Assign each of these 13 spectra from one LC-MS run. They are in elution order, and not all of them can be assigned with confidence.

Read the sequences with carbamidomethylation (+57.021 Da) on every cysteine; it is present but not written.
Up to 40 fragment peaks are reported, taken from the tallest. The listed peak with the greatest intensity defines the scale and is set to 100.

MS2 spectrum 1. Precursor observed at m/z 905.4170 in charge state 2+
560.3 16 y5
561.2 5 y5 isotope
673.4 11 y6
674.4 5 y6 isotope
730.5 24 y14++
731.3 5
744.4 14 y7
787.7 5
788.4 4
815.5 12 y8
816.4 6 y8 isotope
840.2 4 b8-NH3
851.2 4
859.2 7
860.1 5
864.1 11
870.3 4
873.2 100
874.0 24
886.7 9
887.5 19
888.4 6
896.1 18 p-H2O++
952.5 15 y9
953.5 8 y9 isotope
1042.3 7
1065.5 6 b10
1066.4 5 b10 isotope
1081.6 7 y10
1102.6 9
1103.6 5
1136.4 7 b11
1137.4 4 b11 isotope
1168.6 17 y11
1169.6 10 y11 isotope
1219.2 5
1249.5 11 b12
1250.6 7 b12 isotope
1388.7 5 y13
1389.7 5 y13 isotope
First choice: M[Oxidation]SDAGYSEHAALGTVQR picked at isotope +1
Posterior probability: 0.99
Matched intensity: 49% | Bond coverage: 9 of 16 | Protein's organism: Chlamydomonas reinhardtii

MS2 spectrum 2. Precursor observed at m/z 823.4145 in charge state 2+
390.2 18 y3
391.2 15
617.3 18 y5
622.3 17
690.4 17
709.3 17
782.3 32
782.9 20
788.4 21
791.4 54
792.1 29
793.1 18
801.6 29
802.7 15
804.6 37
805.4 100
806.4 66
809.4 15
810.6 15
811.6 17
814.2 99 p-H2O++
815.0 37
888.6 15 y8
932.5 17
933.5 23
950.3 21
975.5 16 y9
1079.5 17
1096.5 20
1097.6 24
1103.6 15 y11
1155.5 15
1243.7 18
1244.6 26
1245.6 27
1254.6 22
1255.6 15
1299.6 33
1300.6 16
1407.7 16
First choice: VDQLSGASGDVLNNTR
Posterior probability: 0.50

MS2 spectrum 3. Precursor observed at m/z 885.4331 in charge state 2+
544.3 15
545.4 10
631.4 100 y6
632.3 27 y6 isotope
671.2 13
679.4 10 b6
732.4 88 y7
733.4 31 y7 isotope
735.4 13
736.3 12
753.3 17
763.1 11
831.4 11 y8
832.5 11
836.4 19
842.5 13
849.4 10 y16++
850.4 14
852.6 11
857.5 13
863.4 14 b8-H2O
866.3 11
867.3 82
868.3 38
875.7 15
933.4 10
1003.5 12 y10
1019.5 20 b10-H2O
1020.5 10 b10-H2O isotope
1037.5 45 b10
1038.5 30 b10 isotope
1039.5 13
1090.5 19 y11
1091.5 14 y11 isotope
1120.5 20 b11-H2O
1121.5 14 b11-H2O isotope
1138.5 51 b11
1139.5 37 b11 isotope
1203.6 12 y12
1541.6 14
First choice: AVTYMLSDGVTPSNTGR picked at isotope +1
Posterior probability: 0.90
Matched intensity: 62% | Bond coverage: 7 of 16 | Protein's organism: Chlamydomonas reinhardtii

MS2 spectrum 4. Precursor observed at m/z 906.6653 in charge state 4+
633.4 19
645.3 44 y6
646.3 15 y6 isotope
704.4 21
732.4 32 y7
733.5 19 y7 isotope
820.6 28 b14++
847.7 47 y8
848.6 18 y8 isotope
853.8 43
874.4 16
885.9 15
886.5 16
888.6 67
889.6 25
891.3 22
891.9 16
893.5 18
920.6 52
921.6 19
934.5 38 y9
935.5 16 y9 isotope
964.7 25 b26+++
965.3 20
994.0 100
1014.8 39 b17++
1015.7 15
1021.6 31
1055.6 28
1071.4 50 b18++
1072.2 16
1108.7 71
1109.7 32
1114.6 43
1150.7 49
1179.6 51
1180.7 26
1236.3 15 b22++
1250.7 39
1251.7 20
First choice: VAFHTPQQQHGFNFPYQIGSADSMSDSPSSAQR picked at isotope +1
Posterior probability: 0.80

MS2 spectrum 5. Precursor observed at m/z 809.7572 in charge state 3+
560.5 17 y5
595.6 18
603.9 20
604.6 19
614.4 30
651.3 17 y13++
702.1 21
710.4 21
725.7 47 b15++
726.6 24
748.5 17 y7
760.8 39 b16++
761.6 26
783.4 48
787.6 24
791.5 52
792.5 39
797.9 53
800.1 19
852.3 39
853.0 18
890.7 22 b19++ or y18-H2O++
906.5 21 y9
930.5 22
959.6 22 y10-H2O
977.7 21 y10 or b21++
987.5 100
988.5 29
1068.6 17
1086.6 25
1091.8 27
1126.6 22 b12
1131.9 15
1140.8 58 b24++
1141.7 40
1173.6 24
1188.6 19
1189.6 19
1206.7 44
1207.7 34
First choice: GGVCALAGHTMAPLLATGTSSQVVK picked at isotope +1
Posterior probability: 0.85
Matched intensity: 25% | Bond coverage: 6 of 24 | Protein's organism: Chlamydomonas reinhardtii

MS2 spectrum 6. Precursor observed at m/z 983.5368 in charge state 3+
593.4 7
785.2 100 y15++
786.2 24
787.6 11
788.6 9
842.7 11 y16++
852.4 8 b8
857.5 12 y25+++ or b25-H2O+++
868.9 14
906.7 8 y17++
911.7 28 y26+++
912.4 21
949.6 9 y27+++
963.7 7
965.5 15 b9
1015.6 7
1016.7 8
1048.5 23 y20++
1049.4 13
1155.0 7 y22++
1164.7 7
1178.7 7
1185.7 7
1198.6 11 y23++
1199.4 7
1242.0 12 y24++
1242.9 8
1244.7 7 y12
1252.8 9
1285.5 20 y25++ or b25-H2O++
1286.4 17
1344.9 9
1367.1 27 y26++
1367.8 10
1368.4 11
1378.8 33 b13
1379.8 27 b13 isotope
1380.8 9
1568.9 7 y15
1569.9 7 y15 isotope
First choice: TLYSSSNVLGLKDPARPFPTGSELGVLK picked at isotope +2
Posterior probability: 0.80
Other candidates: TLYSSSN[Deamidated]VLGLKDPARPFPTGSELGVLK picked at isotope +1 (confidence 0.10)
Either deamidation, or the instrument picked a heavier isotope.
Protein's organism: Chlamydomonas reinhardtii

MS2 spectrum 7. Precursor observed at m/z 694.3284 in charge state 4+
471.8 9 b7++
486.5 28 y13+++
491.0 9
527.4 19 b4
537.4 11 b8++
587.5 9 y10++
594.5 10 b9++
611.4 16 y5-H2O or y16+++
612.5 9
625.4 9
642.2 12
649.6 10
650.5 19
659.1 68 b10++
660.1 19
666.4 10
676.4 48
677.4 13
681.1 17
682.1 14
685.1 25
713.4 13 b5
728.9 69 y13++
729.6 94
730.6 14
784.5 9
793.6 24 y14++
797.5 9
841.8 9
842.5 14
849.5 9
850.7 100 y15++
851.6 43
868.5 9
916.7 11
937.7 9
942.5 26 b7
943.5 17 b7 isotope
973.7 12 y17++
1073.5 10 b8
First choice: HLYIWNDMNEPSVFNGPEITMHK picked at isotope +2
Posterior probability: 0.75
Other candidates: HLYIWNDMNEPSVFN[Deamidated]GPEITMHK picked at isotope +1 (confidence 0.10); HLYIWNDMN[Deamidated]EPSVFNGPEITMHK picked at isotope +1 (confidence 0.05)
Either deamidation, or the instrument picked a heavier isotope.
Protein's organism: Chlamydomonas reinhardtii

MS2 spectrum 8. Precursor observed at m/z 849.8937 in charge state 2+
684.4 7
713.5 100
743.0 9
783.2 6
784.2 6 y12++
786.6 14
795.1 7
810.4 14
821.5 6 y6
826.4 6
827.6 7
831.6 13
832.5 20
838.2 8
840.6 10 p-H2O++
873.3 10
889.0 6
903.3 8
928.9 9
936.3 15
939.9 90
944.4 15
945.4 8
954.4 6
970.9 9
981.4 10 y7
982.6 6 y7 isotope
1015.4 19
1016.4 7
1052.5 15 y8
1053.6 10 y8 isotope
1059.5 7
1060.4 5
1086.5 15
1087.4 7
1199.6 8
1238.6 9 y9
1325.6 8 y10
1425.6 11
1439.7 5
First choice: MQLSWACEEQLFR picked at isotope +1
Posterior probability: 0.90
Matched intensity: 15% | Bond coverage: 6 of 12 | Protein's organism: Chlamydomonas reinhardtii

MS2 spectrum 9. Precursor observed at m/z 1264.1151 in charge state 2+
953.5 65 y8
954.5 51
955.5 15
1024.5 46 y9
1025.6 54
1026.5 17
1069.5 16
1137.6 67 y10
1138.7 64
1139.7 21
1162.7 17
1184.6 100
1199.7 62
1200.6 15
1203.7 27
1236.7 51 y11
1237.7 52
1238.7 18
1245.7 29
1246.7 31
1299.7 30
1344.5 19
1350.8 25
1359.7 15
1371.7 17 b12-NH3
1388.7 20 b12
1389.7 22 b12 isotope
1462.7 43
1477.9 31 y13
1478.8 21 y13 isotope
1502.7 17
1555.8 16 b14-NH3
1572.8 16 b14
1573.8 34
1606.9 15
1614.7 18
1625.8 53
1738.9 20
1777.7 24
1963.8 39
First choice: ENIDGDEFQQIVLASQAQQYTK picked at isotope +2
Posterior probability: 0.35
Other candidates: ENIDGDEFQQ[Deamidated]IVLASQAQQYTK picked at isotope +1 (confidence 0.10); ENIDGDEFQ[Deamidated]QIVLASQAQQYTK picked at isotope +1 (confidence 0.05)
Either deamidation, or the instrument picked a heavier isotope.

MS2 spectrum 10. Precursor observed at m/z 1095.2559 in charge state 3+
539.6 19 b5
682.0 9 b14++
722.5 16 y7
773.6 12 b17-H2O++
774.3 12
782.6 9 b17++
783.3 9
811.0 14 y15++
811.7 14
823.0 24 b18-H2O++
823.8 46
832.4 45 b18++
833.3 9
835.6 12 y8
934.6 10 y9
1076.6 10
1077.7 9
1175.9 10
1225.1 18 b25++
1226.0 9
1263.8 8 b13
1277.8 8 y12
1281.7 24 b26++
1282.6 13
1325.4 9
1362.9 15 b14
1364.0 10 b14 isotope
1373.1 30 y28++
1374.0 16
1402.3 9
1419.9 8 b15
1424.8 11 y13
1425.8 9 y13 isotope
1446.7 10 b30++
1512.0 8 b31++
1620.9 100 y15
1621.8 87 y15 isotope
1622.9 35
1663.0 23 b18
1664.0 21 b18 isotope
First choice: RLAVVPQGGNTGLVGGSVPVFDEVVLSTAAMNK picked at isotope +1
Posterior probability: 0.80
Other candidates: RLAVVPQGGN[Deamidated]TGLVGGSVPVFDEVVLSTAAMNK (confidence 0.10)
Either deamidation, or the instrument picked a heavier isotope.
Protein's organism: Chlamydomonas reinhardtii

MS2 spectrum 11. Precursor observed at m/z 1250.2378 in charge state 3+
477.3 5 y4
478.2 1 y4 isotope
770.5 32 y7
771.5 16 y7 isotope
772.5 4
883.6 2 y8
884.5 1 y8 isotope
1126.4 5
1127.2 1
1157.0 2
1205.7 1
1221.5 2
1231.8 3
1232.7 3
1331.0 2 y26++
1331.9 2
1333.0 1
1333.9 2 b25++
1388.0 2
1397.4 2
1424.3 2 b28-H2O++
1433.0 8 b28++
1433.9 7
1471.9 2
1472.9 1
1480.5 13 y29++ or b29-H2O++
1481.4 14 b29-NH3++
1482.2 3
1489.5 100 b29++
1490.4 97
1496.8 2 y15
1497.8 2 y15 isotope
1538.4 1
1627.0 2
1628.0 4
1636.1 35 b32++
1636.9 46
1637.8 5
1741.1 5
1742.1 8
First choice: CWGENAAGQLGYGDEN[Deamidated]ARGDEPGEMGAALPPVPITF picked at isotope +1
Posterior probability: 0.55
Other candidates: CWGENAAGQLGYGDENARGDEPGEMGAALPPVPITF picked at isotope +2 (confidence 0.20); CWGEN[Deamidated]AAGQLGYGDENARGDEPGEMGAALPPVPITF picked at isotope +1 (confidence 0.10)
Either deamidation, or the instrument picked a heavier isotope.
Protein's organism: Chlamydomonas reinhardtii

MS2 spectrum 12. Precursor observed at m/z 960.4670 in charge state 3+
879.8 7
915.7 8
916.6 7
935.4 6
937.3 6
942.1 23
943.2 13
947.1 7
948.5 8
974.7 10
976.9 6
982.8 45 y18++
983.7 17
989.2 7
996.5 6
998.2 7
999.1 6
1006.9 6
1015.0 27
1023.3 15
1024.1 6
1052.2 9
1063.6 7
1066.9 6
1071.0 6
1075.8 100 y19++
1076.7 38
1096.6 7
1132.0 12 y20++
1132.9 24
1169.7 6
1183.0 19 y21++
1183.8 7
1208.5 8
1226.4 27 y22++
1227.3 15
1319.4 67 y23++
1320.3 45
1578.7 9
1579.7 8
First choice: LQWSTIWGADTVMDLSTGHNIFETR picked at isotope +1
Posterior probability: 0.90
Matched intensity: 41% | Bond coverage: 6 of 24 | Protein's organism: Chlamydomonas reinhardtii

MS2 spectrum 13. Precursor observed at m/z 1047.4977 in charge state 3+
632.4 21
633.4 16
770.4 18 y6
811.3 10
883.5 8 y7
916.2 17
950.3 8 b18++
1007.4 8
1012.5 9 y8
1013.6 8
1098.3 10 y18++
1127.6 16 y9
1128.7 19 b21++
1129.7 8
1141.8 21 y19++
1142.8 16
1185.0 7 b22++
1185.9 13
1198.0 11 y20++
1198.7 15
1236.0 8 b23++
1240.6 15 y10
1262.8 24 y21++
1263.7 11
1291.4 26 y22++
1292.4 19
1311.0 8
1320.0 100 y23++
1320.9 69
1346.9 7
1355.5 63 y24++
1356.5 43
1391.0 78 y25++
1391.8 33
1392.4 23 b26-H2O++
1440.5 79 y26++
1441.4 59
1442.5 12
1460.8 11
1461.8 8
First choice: CVVAAGGEISDFQHISNLLDELTTDDYR picked at isotope +2
Posterior probability: 0.80
Other candidates: CVVAAGGEISDFQHISN[Deamidated]LLDELTTDDYR picked at isotope +1 (confidence 0.15)
Either deamidation, or the instrument picked a heavier isotope.
Protein's organism: Chlamydomonas reinhardtii

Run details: Sample origin: Chlamydomonas reinhardtii. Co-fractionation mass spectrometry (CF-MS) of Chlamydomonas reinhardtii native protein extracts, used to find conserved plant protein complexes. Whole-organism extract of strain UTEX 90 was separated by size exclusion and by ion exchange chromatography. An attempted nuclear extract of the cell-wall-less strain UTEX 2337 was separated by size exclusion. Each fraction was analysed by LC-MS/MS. Conditions of this sample: run type: fraction series; material: whole cells; fraction: 50. Protease for the digest: trypsin. The data were collected using CID fragmentation. Fragment masses are of low resolution, good to about 0.5 m/z.